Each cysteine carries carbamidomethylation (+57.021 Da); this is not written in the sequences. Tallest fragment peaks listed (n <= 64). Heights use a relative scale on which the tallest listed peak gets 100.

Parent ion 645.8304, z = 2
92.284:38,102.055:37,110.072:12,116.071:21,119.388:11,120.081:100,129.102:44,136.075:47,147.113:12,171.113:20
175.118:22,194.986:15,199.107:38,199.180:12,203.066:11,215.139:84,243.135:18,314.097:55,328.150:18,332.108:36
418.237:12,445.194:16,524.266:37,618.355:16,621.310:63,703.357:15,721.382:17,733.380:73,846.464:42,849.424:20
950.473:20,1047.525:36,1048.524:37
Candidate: DSELLDSLGVSR (99%)
Modifications: none
Chemical formula: C53H91N15O22
Theoretical neutral mass: 1289.6463 Da
Error: -0.0 ppm
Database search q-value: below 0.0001
Protein: ABC transporter (THAPSDRAFT_27557, B8BYH1)
Order not shown by the fragments: D1-S2, S7-L8, G9-S11
Assignments: 733.380 -> y7, 314.097 -> b3-H2O, 846.464 -> y8, 102.055 -> immonium E, 332.108 -> b3, 175.118 -> y1, 445.194 -> b4, 618.355 -> y6, 418.237 -> y4, 203.066 -> b2

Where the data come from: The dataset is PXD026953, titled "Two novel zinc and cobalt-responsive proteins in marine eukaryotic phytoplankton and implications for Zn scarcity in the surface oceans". Recorded for this sample: organism: Thalassiosira pseudonana; strain: CCMP1335; material: whole cells; treatment: zinc added (no cobalt); time: log phase; medium: EDTA-buffered trace metal seawater medium. The proteins had been digested by trypsin. The data come from Q Exactive.